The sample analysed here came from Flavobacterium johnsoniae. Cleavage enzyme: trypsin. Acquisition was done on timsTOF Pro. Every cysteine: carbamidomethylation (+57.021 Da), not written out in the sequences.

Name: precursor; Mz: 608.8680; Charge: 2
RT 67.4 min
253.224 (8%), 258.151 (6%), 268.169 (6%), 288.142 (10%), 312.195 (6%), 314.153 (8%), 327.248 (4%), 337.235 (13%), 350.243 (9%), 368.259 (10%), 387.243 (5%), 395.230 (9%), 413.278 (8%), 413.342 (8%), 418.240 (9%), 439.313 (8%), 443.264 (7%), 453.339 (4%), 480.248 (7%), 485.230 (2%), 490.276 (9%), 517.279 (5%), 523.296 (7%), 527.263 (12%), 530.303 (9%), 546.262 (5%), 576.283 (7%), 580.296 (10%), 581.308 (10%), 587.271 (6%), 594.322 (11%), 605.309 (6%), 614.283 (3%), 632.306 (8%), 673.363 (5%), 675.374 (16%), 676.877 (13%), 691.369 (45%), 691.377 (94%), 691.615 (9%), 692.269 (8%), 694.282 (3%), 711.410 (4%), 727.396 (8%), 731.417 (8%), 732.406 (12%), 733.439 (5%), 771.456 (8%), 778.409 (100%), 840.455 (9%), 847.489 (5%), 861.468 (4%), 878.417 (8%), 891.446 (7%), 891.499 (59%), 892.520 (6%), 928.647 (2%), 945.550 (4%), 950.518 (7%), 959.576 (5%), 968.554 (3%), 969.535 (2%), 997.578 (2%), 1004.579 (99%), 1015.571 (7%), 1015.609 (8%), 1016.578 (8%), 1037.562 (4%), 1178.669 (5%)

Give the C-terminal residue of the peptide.
Lysine (K)

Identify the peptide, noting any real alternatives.
IVLLSPAQTFK 0.99

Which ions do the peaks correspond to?
395.230 = y3, 523.296 = y4, 594.322 = y5, 691.377 = y6, 778.409 = y7, 891.499 = y8, 1004.579 = y9, 673.363 = y6-H2O, 413.278 = int VLLS

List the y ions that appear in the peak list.
y3, y4, y5, y6, y7, y8 and y9.

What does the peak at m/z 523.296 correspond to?
The peak at m/z 523.296 belongs to y4, i.e. the last 4 residues (QTFK), charge 1+.

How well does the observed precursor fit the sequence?
Error -1.0 ppm vs. calculated m/z 608.8686.